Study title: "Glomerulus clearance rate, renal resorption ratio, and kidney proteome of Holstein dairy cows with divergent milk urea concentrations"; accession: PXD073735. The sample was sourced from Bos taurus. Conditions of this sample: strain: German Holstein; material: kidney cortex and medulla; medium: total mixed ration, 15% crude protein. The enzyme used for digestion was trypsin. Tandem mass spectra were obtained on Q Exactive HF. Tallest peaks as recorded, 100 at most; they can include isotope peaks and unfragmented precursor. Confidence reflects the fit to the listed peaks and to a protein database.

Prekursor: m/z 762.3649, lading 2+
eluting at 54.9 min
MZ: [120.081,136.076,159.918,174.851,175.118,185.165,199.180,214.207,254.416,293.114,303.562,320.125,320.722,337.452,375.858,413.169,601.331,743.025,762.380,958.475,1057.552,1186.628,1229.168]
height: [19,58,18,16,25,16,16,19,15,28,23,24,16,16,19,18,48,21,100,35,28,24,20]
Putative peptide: SSYEVDELPVTER
How sure: 90%
Modifications: none
Elemental formula: C65H102N16O26
Monoisotopic mass: 1522.7151 Da
Error: +0.1 ppm
Share of listed intensity explained: 39%
Cleavages seen: 4 of 12
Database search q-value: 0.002
Protein: Vacuolar protein sorting 13 homolog D (VPS13D, A0ABI0NRI1)
Location: 3804-3816
Observed mass: 1522.715 Da
Order not shown by the fragments: S1-E4, D6-L8, P9-E12
Marked peaks: 136.076 is immonium Y, 601.331 is y5, 958.475 is y8, 1057.552 is y9, 293.114 is internal YE, 175.118 is y1, 320.125 is b3-H2O